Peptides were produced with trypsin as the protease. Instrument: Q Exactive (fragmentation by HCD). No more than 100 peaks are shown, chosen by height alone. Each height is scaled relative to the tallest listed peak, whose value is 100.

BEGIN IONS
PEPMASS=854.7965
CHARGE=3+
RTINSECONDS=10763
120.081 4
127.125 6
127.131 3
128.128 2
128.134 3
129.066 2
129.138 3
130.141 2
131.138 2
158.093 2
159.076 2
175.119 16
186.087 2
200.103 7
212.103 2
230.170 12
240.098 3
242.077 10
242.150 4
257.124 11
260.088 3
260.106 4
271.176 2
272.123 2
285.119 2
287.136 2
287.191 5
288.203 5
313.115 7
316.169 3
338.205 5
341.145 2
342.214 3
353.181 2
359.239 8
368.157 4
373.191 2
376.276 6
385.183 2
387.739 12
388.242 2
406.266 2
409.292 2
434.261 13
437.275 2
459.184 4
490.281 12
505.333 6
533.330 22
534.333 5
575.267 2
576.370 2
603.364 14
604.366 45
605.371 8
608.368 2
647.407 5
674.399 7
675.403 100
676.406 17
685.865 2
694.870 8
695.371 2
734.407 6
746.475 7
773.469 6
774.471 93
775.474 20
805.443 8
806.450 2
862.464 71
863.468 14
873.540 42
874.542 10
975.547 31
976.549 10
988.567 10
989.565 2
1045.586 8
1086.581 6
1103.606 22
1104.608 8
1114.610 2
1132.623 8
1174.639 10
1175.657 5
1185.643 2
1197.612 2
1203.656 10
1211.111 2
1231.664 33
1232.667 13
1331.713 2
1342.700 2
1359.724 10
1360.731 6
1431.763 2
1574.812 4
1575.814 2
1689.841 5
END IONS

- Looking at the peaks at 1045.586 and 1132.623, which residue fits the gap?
  The step is 87.037; serine (S) has residue mass 87.032 and matches it.

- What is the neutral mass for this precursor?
  2561.368 Da, the result of (m/z minus 1.00728) times 3.

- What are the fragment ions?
  120.081 immonium F
127.125 reporter
127.131 reporter
128.128 reporter
128.134 reporter
129.066 int(GA)
129.138 reporter
130.141 reporter
131.138 reporter
158.093 y1-NH3
159.076 int(SA)
175.119 y1
186.087 int(QG)
200.103 int(AQ)
230.170 tag ion
242.077 int(N[Deamidated]GS-H2O)
242.150 int(QI)
257.124 int(AQG)
260.088 int(N[Deamidated]GS)
260.106 int(GAM)
271.176 y2-NH3
272.123 int(VN[Deamidated]G)
287.136 int(SAQ)
287.191 b1
288.203 y2
316.169 int(AML)
342.214 y3-NH3
359.239 y3
373.191 int(IGAM)
385.183 int(QGAQ)
406.266 a2
434.261 b2
490.281 y4
505.333 a3
533.330 b3
534.333 b3 iso1
576.370 a4
603.364 y5
604.366 b4
605.371 b4 iso1
647.407 a5
675.403 b5
676.406 b5 iso1
734.407 y6
746.475 a6
774.471 b6
775.474 b6 iso1
805.443 y7
806.450 y7 iso1
862.464 y8
863.468 y8 iso1
873.540 b7
874.542 b7 iso1
975.547 y9
976.549 y9 iso1
988.567 b8
989.565 b8 iso1
1045.586 b9
1086.581 y10-NH3
1103.606 y10
1104.608 y10 iso1
1114.610 b10-H2O
1132.623 b10
1174.639 y11
1175.657 a11
1185.643 b11-H2O
1203.656 b11
1231.664 y12
1232.667 y12 iso1
1331.713 b12
1342.700 y13-NH3
1359.724 y13
1360.731 y13 iso1
1574.812 y16
1575.814 y16 iso1
1689.841 y17

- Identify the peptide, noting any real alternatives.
  1) [TMT6plex]-GFVAAVVN[Deamidated]GSAQGAQIGAMLMAIR: near certain, 99%